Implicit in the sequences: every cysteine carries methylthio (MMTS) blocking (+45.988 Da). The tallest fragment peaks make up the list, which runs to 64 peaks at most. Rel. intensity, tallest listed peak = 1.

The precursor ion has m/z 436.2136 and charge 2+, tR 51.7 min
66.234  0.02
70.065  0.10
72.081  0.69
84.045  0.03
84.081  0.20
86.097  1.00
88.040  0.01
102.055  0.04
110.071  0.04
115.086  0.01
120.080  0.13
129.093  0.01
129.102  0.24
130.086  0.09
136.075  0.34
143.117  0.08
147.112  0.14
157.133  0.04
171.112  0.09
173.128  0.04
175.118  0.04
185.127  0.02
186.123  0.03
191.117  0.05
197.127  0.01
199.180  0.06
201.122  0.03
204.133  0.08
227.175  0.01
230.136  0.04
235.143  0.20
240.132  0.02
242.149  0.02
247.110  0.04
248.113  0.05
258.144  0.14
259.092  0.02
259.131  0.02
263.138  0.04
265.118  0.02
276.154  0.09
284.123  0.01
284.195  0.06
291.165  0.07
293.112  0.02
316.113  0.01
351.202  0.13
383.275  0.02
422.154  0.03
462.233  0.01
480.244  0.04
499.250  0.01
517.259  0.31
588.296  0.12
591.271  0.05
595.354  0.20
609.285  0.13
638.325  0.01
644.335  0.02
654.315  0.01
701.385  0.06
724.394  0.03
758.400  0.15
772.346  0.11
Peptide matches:
1. VYEEFGK - secure, 99%
Elemental formula: C41H58N8O13
Precursor mass error: +0.4 ppm
Bond coverage: 6 of 6
Protein: General negative regulator of transcription subunit 1 (CDC39, P25655)
Protein positions: 1266-1272
Labelled peaks: immonium V 72.081, immonium E-H2O 84.045, immonium K-NH3 84.081, immonium E 102.055, immonium F 120.080, y1-H2O 129.102, y1-NH3 130.086, immonium Y 136.075, y1 147.112, y2-H2O 186.123, y2 204.133, a2 235.143, b2 263.138, y3 351.202, YEE internal 422.154, y4-H2O 462.233, y4 480.244, y5-H2O 591.271, y5 609.285, y6 772.346
Likely interfering peptide: LGLAPEGSK/2 at m/z 436.25, with b2 171.112, b3 284.195, y3 291.165, y5 517.259, y6 588.296, y8 758.400

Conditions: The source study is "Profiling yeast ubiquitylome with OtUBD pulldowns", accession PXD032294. Material from Saccharomyces cerevisiae was analysed. Sample details: material: whole cell lysate, affinity pulldown eluate; medium: YPD; time: mid-exponential phase. Enzyme: trypsin. For these measurements the instrument was Q Exactive.